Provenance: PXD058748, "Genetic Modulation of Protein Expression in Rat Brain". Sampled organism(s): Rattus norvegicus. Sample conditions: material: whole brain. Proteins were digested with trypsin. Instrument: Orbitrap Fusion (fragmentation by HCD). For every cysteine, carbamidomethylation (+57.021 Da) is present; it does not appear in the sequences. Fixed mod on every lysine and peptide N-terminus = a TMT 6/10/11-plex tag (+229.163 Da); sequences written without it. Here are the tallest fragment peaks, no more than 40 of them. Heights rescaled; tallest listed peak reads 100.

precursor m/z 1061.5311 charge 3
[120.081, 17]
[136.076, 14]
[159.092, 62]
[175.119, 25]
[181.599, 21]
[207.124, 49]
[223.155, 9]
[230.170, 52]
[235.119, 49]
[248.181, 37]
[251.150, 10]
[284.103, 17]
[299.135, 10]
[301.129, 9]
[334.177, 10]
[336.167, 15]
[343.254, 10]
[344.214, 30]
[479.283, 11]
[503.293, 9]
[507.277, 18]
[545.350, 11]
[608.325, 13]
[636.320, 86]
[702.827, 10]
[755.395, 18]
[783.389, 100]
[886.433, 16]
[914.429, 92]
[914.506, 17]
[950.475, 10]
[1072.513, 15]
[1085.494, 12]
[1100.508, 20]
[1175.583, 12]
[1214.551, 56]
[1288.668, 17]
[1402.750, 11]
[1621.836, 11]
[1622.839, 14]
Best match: NYEFMWNPHLGYILTCPSNLGTGLR
Confidence: 99%
PTMs: only the fixed ones; Formula: C142[13C]4H217N36[15N]O39S2; Calculated mass: 3181.5680 Da; Matched intensity: 85%; Cleavages seen: 13 of 24; Protein match: Creatine kinase B-type (Ckb, P07335); Organism: Rattus norvegicus; Observed mass: 3181.571 Da; Stretches of unproven order: P8-L10, G11-I13, T15-C16, P17-L20, G21-L24
Annotated peaks:
m/z 175.119: y_1
m/z 503.293: y_5
m/z 914.506: y_9
m/z 1175.583: y_11
m/z 1288.668: y_12
m/z 1621.836: y_15
m/z 344.214: b_1
m/z 507.277: b_2
m/z 636.320: b_3
m/z 783.389: b_4
m/z 914.429: b_5
m/z 1100.508: b_6
m/z 1214.551: b_7
m/z 479.283: a_2
m/z 608.325: a_3
m/z 755.395: a_4
m/z 886.433: a_5
m/z 1072.513: a_6
m/z 207.124: internal-PH-CO
m/z 223.155: internal-HL-CO
m/z 235.119: internal-PH
m/z 251.150: internal-HL
m/z 299.135: internal-PSN
m/z 301.129: internal-WN
m/z 334.177: internal-LGY
m/z 120.081: imm. F
m/z 136.076: imm. Y
m/z 159.092: imm. W
m/z 230.170: whole tag
m/z 1622.839: y_15 M+1